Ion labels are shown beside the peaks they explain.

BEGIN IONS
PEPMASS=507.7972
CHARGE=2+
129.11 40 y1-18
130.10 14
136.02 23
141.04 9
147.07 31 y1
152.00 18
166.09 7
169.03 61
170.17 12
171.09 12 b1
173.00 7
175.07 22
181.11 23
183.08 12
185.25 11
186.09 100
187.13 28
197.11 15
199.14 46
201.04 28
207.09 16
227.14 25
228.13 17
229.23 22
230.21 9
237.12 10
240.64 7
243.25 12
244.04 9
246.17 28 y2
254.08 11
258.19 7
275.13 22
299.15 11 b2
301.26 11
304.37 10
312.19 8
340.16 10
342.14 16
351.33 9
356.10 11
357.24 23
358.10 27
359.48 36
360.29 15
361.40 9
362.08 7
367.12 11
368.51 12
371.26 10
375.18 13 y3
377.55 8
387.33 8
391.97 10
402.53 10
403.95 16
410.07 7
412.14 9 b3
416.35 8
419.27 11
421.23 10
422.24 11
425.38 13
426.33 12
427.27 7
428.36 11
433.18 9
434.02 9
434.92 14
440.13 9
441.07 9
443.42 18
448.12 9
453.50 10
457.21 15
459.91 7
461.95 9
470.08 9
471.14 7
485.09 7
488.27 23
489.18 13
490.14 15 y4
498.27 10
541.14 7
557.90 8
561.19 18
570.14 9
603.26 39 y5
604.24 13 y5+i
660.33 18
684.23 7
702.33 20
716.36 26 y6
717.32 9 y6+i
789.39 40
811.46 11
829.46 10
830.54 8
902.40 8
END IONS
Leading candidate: (+42.01)-QKIIDEVK
Confidence in the match: probable
Matched intensity: 16%; Bonds covered: 7 of 7; Source protein: LETM1 domain-containing protein LETM2, mitochondrial (Letm2, Q5PQQ5); Position in protein: 123-130; Taxon: Rattus norvegicus; Precursor neutral mass: 1013.580 Da; Order not shown by the fragments: none

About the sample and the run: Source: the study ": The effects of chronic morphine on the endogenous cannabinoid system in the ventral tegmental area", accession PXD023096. Sample from Rattus norvegicus. Ventral tegmental area tissue was lysed in RIPA buffer; 100 µg protein was run on SDS-PAGE, each lane cut into 7 slices, in-gel trypsin digested and C18 desalted. NanoLC-ESI-MS/MS in positive mode on an Orbitrap Fusion Lumos; label-free quantification in Progenesis QI. The measurements were made on Orbitrap Fusion Lumos. Fragments were measured at unit resolution, so match them within 0.5 m/z.